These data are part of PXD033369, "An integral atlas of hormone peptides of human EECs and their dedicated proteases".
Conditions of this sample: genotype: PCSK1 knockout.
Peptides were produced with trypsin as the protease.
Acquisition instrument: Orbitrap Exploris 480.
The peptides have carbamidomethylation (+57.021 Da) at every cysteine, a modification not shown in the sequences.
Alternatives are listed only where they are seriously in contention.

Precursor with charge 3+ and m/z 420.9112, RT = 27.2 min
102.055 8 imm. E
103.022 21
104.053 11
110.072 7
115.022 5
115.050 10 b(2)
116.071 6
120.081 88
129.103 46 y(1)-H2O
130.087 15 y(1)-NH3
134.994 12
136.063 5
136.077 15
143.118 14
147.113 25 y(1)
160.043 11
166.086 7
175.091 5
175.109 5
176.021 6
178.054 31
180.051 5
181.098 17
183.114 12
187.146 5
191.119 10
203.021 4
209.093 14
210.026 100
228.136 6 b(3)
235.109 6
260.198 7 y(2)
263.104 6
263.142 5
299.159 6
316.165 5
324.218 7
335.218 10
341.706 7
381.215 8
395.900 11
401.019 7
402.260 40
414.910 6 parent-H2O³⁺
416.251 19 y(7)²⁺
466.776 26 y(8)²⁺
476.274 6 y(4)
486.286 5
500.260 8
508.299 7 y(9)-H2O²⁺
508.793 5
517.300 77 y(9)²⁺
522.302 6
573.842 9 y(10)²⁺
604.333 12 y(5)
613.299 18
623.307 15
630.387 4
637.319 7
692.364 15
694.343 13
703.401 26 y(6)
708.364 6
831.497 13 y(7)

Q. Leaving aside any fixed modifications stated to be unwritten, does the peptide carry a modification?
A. No, none.

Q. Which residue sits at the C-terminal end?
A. It is lysine (K).

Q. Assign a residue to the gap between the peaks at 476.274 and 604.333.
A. The residue matching the gap of 128.059 is glutamine (Q), residue mass 128.059.

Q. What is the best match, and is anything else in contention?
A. GGLTTKVQESLK
P(correct): 99%

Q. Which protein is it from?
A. Programmed cell death 6-interacting protein (PDCD6IP, Q8WUM4), residues 609 to 620.